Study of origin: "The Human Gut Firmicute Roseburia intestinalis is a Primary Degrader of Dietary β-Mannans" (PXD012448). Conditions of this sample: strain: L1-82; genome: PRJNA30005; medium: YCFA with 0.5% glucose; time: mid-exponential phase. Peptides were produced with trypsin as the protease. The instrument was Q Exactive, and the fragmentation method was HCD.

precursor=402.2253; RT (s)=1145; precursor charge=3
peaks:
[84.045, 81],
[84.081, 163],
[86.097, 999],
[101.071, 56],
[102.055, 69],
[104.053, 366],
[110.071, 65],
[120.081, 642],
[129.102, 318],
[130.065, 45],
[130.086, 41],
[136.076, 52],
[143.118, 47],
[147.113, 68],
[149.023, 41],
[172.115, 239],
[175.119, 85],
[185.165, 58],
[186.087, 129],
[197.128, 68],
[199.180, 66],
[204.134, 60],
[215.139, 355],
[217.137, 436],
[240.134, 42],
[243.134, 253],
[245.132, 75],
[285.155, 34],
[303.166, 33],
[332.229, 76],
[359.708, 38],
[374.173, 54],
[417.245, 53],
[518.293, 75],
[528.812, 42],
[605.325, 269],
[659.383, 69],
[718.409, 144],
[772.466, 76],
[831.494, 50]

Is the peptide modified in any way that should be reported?
No.

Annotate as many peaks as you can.
ion	m/z
y1	147.113
y2	204.134
y3	332.229
y5	518.293
y6	605.325
y6^2	303.166
y7	718.409
y7^2	359.708
y8	831.494
b2	245.132
b3	374.173
y1-H2O	129.102
y1-NH3	130.086
a2	217.137
int. IE-CO	215.139
int. IE	243.134
immonium E-H2O	84.045
immonium K-NH3	84.081
immonium L/I	86.097
immonium E	102.055
immonium M	104.053

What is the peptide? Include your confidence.
MIEIISGEKGK (firm, 99%)

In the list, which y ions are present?
y1, y2, y3, y5, y6, y7 and y8.